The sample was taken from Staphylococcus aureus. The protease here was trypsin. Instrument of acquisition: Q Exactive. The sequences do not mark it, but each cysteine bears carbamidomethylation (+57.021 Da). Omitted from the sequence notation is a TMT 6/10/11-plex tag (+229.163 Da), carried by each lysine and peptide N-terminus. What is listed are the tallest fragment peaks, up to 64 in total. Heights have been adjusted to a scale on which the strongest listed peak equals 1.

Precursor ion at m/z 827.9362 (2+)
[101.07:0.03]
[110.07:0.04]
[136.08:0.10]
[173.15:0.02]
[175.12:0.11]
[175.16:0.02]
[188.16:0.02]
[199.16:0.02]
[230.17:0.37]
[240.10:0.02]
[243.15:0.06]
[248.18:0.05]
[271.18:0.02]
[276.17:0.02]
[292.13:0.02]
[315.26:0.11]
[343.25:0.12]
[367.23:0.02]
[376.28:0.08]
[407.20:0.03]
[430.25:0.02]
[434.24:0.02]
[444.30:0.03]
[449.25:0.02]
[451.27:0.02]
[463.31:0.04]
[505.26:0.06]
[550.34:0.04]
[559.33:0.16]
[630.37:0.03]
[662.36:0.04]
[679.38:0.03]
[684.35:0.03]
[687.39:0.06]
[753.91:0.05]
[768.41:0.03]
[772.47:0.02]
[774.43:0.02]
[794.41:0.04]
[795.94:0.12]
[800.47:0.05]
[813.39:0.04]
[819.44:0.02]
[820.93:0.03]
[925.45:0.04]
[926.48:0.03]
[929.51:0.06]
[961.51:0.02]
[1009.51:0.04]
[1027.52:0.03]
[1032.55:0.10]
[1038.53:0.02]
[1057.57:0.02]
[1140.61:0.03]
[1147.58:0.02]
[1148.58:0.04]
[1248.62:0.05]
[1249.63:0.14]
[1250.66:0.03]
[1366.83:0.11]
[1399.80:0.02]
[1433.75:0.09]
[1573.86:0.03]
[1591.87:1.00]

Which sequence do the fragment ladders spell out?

In neutral form, the 2+ precursor at m/z 827.9362 has a mass of 1653.858 Da.

b ladder (N-terminus first), start = proton (1.007):
b1 343.25: +342.24 = L/I with the terminal +229.16
b2 444.30: +101.05 = T
b3 559.33: +115.03 = D
b4 630.37: +71.04 = A
b5 687.39: +57.02 = G
b6 800.47: +113.08 = L/I
b7 929.51: +129.04 = E
b8 1057.57: +128.06 = Q
Delta mass, final b ion to full peptide (MH+ minus water): 579.28 = an open gap

Combined: LTDAGLEQ<gap 579.28>. These steps give only the mass of each gap. L is written for L/I.

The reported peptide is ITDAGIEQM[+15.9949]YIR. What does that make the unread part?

The gap of 579.28 is M[+15.9949]YIR, calculated 579.284.
Its calculated mass is 1653.860 Da, and the precursor gives 1653.858.

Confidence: near certain, 99%
Fragment ions: 101.07 Imm-Q; 136.08 Imm-Y; 175.12 y1; 230.17 tag ion; 271.18 y2-NH3; 315.26 a1; 343.25 b1; 434.24 y3-NH3; 444.30 b2; 451.27 y3; 559.33 b3; 630.37 b4; 662.36 y5-CH4SO; 687.39 b5; 772.47 a6; 795.94 p-CH4SO++; 800.47 b6; 929.51 b7; 961.51 y8-CH4SO; 1032.55 y9-CH4SO; 1057.57 b8; 1140.61 b9-CH4SO; 1147.58 y10-CH4SO; 1248.62 y11-CH4SO